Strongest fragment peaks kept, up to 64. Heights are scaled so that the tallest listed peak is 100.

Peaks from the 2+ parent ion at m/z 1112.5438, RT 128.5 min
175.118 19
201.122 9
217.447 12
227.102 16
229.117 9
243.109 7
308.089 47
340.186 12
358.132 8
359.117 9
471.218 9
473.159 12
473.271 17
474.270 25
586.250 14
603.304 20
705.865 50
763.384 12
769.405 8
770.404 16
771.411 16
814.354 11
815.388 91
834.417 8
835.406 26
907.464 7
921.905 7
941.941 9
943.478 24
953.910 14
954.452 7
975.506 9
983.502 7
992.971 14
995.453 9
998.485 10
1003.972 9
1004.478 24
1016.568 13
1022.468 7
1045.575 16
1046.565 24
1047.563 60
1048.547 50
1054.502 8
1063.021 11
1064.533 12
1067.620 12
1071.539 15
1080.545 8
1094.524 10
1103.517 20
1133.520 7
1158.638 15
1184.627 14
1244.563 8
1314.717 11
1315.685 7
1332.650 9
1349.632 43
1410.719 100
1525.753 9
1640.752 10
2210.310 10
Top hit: EVLNQDDPELQKPDEEAVR
Posterior probability: 0.99
Modifications: none | Molecular formula: C93H150N26O37 | Theoretical neutral mass: 2223.0655 Da | Mass error: +3.4 ppm | Cleavages seen: 12 of 18 | Protein: SNW domain-containing protein 1 (snw1, Q6DRP3) | Residues: 123-141
Labelled peaks: 1410.719 (y12), 815.388 (y7), 705.865 (y12^2+), 474.270 (y4), 943.478 (y8), 603.304 (y5), 1103.517 (prec-H2O^2+), 175.118 (y1), 227.102 (internal PE), 1071.539 (y9), 1184.627 (y10), 340.186 (internal PEL), 763.384 (y13^2+), 473.159 (internal NQDD), 814.354 (b7), 998.485 (y17^2+), 1640.752 (y14), 359.117 (internal QDD), 1525.753 (y13), 229.117 (b2), 471.218 (internal LNQD), 201.122 (a2), 941.941 (y16^2+), 1054.502 (y9-NH3), 358.132 (internal NQD), 243.109 (internal NQ)

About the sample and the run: This sample is of Danio rerio origin. The proteins underwent trypsin digestion. The mass spectrometer used for acquisition was Q Exactive.